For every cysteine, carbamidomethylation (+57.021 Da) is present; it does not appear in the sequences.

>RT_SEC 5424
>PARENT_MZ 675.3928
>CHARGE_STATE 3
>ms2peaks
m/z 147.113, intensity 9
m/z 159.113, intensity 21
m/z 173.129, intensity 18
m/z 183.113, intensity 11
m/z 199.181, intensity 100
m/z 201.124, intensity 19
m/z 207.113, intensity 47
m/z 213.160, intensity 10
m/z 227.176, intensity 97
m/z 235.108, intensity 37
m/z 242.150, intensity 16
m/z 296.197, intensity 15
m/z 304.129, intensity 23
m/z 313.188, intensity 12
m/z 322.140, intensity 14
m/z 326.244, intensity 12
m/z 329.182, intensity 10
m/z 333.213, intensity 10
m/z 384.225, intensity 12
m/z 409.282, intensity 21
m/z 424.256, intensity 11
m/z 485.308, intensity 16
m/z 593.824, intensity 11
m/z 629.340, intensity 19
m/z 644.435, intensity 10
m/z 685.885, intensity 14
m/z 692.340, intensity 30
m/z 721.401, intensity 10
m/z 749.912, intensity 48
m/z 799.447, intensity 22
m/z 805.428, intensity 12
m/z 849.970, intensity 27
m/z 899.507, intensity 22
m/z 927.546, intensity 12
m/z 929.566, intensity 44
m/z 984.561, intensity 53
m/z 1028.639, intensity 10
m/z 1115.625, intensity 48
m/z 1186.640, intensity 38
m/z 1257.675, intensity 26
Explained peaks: 147.113 is y1 +K; 485.308 is y4 +PQL; 927.546 is y8; 984.561 is y9 +G; 1186.640 is y11 +AM; 593.824 is y11++; 1257.675 is y12 +A; 629.340 is y12++; 685.885 is y13++ +L; 721.401 is y14++ +A; 749.912 is y15++ +G; 799.447 is y16++ +V; 849.970 is y17++ +T; 899.507 is y18++ +V; 227.176 is b2 +LL; 326.244 is b3 +V; 409.282 is b4-H2O; 199.181 is a2; 173.129 is internal VT-CO; 183.113 is internal VT-H2O; 201.124 is internal VT; 213.160 is internal LV; 242.150 is internal QL; 313.188 is internal GALA; 329.182 is internal TVGA
Match: LLVTVGALAAMGGQTRPQLK
Assignment confidence: confident
Elemental formula: C89H158N26O25S | Calculated monoisotopic mass: 2023.1612 Da | Neutral mass: 2023.157 Da
Looks chimeric with: YASVGDIIVVSVK [z=2] - 235.108 is b2; 322.140 is b3; 333.213 is y3; 644.435 is y6; 929.566 is y9; 1028.639 is y10

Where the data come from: Origin (species): Paracoccus denitrificans PD1222. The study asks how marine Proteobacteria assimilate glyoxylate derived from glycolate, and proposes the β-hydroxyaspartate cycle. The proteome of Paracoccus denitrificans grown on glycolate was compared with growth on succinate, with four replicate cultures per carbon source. Conditions of this sample: strain: PD1222; material: cells; time: mid-exponential phase; extract: SDS lysate, tryptic peptides (SP3). enzyme=trypsin. The instrument was Q Exactive.